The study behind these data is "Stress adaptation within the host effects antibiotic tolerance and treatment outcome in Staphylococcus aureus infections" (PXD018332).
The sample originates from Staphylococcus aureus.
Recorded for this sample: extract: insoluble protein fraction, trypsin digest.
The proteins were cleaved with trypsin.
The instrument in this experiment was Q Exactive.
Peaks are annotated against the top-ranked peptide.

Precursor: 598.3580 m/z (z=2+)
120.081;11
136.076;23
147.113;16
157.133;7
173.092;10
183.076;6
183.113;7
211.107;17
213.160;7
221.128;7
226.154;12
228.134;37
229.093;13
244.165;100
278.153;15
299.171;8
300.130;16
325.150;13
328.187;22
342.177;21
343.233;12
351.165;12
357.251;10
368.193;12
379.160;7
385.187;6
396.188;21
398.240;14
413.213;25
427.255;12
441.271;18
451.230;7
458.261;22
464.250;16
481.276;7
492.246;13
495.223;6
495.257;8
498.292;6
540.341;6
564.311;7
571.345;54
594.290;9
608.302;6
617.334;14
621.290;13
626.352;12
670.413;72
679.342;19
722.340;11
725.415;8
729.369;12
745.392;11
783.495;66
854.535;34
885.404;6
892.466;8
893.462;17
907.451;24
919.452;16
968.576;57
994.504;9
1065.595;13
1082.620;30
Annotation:
mz,ion
147.113,y1 +K
244.165,y2 +P
343.233,y3 +V
458.261,y4 +D
571.345,y5 +I
670.413,y6 +V
783.495,y7 +L
854.535,y8 +A
968.576,y9 +N
1082.620,y10 +N
228.134,b2 +IN
342.177,b3 +N
413.213,b4 +A
226.154,y2-H2O
1065.595,y10-NH3
211.107,b2-NH3
325.150,b3-NH3
396.188,b4-NH3
213.160,internal-LV
229.093,internal-NN
299.171,internal-NAL
300.130,internal-NNA
328.187,internal-VID
398.240,internal-NALV
427.255,internal-VIDV
441.271,internal-LVID
Sequences that fit:
  INNALVIDVPK, probability 0.99
Formula: C54H94N14O16
Backbone bonds with an ion: 10 of 10
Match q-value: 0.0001
Precursor neutral mass: 1194.701 Da